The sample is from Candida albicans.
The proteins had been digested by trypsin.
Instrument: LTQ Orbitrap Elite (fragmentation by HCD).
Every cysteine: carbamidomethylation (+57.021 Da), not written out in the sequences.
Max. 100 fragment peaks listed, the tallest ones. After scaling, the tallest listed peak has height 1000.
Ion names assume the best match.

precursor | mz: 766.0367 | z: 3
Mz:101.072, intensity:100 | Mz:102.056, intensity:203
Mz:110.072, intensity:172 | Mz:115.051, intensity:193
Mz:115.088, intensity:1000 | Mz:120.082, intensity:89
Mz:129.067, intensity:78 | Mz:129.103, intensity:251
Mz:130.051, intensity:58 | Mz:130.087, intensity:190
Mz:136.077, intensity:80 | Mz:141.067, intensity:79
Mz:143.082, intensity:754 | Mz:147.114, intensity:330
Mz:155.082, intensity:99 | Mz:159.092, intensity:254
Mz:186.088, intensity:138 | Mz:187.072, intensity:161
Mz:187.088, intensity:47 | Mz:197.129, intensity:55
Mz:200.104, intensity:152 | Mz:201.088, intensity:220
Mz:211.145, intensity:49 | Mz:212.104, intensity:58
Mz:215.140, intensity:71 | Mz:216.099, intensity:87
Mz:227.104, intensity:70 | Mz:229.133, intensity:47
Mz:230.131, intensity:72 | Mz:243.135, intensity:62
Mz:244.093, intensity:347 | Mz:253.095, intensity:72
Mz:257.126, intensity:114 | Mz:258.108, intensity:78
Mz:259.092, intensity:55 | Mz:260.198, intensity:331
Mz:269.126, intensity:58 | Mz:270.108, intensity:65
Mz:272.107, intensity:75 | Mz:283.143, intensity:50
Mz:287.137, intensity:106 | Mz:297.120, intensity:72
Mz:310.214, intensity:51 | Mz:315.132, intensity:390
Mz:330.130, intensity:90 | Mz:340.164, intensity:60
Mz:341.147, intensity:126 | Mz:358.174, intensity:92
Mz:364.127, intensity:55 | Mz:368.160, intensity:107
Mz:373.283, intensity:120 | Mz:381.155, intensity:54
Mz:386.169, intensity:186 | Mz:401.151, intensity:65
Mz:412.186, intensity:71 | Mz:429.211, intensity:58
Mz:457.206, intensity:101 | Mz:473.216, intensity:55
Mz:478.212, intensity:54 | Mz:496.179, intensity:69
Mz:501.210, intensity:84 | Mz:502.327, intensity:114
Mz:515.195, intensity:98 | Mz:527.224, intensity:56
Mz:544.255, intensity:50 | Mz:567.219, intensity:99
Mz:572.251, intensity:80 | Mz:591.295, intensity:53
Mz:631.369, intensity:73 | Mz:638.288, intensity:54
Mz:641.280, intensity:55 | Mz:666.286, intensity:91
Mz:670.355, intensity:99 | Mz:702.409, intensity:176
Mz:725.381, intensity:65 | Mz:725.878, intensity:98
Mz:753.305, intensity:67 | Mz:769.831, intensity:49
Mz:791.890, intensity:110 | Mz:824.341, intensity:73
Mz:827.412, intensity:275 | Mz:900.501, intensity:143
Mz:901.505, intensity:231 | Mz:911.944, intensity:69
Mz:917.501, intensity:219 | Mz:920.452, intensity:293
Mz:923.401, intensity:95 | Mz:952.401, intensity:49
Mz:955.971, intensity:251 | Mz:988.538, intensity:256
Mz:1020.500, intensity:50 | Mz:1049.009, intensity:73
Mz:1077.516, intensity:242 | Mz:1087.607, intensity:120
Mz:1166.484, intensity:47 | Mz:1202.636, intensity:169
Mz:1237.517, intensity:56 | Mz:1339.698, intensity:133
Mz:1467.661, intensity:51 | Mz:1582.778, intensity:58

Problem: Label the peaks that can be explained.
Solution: 147.114 -> y1 +K | 260.198 -> y2 +I | 373.283 -> y3 +I | 502.327 -> y4 +E | 631.369 -> y5 +E | 702.409 -> y6 +A | 917.501 -> y8 +SQ | 988.538 -> y9 +A | 1087.607 -> y10 +V | 1202.636 -> y11 +D | 1339.698 -> y12 +H | 670.355 -> y12 2+ | 1582.778 -> y14 +DQ | 791.890 -> y14 2+ | 827.412 -> y15 2+ +A | 920.452 -> y16 2+ +W | 955.971 -> y17 2+ +A | 1020.500 -> y18 2+ +E | 1049.009 -> y19 2+ +G | 1077.516 -> y20 2+ +G | 143.082 -> b2 +AA | 200.104 -> b3 +G | 257.126 -> b4 +G | 386.169 -> b5 +E | 457.206 -> b6 +A | 129.103 -> y1-H2O | 130.087 -> y1-NH3 | 725.381 -> y13-H2O 2+ | 911.944 -> y16-NH3 2+ | 368.160 -> b5-H2O | 115.088 -> a2 | 229.133 -> a4 | 358.174 -> a5 | 429.211 -> a6 | 115.051 -> int. GG | 129.067 -> int. AG | 186.088 -> int. AGG | 187.072 -> int. GE | 201.088 -> int. EA | 215.140 -> int. EI-CO | 216.099 -> int. SQ | 243.135 -> int. EI | 244.093 -> int. DQ | 253.095 -> int. HD | 258.108 -> int. GEA | 259.092 -> int. EE | 269.126 -> int. ASQ-H2O | 287.137 -> int. ASQ | 315.132 -> int. ADQ | 330.130 -> int. AEE | 381.155 -> int. DQH | 496.179 -> int. DQHD | 501.210 -> int. WADQ | 101.072 -> Imm-Q | 102.056 -> Imm-E | 110.072 -> Imm-H | 159.092 -> Imm-W | 725.878 -> y13-H2O 2+ 13C

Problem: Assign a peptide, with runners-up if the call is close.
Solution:
1. AAGGEAWADQHDVASQAEEIIK (prob. 0.99)

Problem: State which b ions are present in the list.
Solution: b2, b3, b4, b5 and b6.

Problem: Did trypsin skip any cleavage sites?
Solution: Missed sites: 0.